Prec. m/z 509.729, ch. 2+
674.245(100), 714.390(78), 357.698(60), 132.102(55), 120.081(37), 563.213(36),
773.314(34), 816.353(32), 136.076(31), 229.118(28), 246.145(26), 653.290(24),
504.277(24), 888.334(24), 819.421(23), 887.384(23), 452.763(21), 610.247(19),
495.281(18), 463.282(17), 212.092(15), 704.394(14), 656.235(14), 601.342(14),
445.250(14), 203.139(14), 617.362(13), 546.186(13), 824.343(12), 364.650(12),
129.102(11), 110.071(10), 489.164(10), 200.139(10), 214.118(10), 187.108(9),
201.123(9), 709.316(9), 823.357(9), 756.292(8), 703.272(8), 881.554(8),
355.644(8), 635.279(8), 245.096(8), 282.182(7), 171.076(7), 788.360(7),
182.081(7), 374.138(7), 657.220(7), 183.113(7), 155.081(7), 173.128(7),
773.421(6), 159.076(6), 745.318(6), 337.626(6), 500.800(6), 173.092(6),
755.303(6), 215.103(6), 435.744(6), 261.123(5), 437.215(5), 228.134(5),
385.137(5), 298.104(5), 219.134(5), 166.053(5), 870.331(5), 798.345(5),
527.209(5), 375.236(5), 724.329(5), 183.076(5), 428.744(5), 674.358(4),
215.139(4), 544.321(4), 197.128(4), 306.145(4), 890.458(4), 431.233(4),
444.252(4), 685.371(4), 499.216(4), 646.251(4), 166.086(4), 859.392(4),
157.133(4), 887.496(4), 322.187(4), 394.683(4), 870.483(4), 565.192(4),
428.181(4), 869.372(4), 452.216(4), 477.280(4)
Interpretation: M[Oxidation]PEDGQVNI
How sure: 99%
Calculated monoisotopic mass: 1017.4437 Da; Intensity explained: 30%; Bond coverage: 7 of 8; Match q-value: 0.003; Protein match: Leucine-zipper-like transcriptional regulator 1 (LZTR1, Q8N653); Location: 700-708; Precursor neutral mass: 1017.443 Da
Matched peaks:
132.102: y1
228.134: y2-H2O
229.118: y2-NH3
245.096: b2
246.145: y2
374.138: b3
489.164: b4
527.209: internal-PEDGQ
546.186: b5
610.247: b6-CH4SO
646.251: a6
656.235: b6-H2O
657.220: b6-NH3
674.245: b6
709.316: b7-CH4SO
745.318: a7
755.303: b7-H2O
756.292: b7-NH3
773.314: b7
823.357: b8-CH4SO
870.331: b8-NH3

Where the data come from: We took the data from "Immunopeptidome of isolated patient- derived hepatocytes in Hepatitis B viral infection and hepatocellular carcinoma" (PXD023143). The sample comes from Homo sapiens. Sample conditions: extract: HLA-I bound peptides (immunoprecipitation). The peptides were analyzed without enzymatic digestion. These are HCD spectra acquired on Orbitrap Fusion Lumos.